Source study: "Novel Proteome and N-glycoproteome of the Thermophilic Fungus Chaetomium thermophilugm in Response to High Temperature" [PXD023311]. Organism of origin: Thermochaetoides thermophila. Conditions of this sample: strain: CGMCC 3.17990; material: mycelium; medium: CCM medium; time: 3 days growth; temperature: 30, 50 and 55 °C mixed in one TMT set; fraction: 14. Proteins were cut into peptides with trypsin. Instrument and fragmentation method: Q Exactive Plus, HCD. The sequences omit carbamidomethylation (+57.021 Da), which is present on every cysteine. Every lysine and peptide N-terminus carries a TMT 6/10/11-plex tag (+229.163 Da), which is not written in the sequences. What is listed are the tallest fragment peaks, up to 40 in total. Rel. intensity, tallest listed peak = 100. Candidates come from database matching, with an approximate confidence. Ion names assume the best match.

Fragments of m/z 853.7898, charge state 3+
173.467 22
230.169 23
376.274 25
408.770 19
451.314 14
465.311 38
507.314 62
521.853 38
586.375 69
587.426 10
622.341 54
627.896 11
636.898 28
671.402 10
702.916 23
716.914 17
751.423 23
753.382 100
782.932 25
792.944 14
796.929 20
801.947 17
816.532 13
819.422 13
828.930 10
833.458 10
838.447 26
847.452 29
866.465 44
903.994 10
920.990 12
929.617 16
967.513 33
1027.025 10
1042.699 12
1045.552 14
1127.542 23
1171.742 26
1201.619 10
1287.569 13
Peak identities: 376.274 y1 +K; 507.314 y2 +M; 622.341 y3 +D; 753.382 y4 +M; 866.465 y5 +I; 967.513 y6 +T; 1127.542 y7 +C; 1287.569 y8 +C; 587.426 b1 +K; 816.532 b4 +AGT; 408.770 b4²⁺; 929.617 b5 +L; 465.311 b5²⁺; 1042.699 b6 +L; 521.853 b6²⁺; 1171.742 b7 +E; 586.375 b7²⁺; 636.898 b8²⁺ +T; 716.914 b9²⁺ +C; 796.929 b10²⁺ +C; 847.452 b11²⁺ +T; 903.994 b12²⁺ +I; 1027.025 b14²⁺ +MD; 627.896 b8-H2O²⁺; 838.447 b11-H2O²⁺; 230.169 intact tag
Possible sequences: {"KAGTLLETCCTIMDMK": "almost certain, 99%"}
Calculated monoisotopic mass: 2558.3549 Da | Error: -2.9 ppm | Bonds covered: 13 of 15 | From protein: CRAL-TRIO domain-containing protein (CTHT_0016350, G0S286)